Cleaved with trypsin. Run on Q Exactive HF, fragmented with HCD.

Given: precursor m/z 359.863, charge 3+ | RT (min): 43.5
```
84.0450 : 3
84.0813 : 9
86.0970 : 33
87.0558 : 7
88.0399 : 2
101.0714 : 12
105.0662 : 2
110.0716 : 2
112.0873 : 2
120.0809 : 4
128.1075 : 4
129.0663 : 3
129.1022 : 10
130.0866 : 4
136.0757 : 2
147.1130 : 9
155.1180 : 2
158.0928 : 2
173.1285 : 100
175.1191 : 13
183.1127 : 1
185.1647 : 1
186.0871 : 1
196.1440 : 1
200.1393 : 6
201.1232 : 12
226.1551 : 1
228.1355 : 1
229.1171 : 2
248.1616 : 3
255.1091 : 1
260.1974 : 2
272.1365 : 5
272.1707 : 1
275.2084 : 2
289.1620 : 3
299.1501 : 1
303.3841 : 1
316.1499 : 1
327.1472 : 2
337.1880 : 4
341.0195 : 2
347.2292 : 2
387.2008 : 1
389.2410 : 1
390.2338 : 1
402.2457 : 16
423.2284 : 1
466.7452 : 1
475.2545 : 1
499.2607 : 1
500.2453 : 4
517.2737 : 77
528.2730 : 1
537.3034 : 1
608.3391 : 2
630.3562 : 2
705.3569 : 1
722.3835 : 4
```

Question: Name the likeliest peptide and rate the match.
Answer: GANINAFDKK
Match confidence: 0.99

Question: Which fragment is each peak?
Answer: immonium K-NH3 at 84.0813 | immonium L/I at 86.0970 | immonium N at 87.0558 | immonium D at 88.0399 | a(2) at 101.0714 | immonium F at 120.0809 | b(2) at 129.0663 | y(1)-H2O at 129.1022 | y(1)-NH3 at 130.0866 | y(1) at 147.1130 | y(2) at 275.2084 | y(3) at 390.2338 | y(8)-NH3(2+) at 466.7452 | y(8)(2+) at 475.2545 | y(4) at 537.3034 | y(5) at 608.3391 | y(6)-NH3 at 705.3569 | y(6) at 722.3835

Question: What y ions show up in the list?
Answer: y1, y2, y3, y4, y5, y6 and y8.